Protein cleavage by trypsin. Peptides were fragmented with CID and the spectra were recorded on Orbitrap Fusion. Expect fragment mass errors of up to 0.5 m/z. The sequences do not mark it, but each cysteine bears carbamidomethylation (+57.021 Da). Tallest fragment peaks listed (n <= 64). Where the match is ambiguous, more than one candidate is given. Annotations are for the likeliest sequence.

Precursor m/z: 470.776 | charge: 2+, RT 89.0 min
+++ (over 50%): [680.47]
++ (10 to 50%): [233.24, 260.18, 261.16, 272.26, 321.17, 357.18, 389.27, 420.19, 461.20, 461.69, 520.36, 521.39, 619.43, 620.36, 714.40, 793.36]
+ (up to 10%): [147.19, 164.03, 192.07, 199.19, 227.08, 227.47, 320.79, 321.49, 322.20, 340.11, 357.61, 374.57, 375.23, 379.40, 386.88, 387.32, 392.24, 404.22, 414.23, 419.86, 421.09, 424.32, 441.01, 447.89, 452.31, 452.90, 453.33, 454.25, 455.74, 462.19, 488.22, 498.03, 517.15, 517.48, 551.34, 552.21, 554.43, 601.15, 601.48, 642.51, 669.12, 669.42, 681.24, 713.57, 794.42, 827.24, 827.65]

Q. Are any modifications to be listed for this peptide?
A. No, none.

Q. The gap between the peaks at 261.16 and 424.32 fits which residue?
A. The observed gap, 163.16, agrees with the residue mass of tyrosine (Y), 163.06.

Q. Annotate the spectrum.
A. 147.19 [y1 +K] | 260.18 [y2 +L] | 404.22 [y4 +SG] | 680.47 [y6 +YL] | 261.16 [b2 +LF] | 424.32 [b3 +Y] | 387.32 [y4-17] | 233.24 [a2] | 461.69 [precursor-18^2]

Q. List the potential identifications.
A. LFYLSGLK (firm, 99%)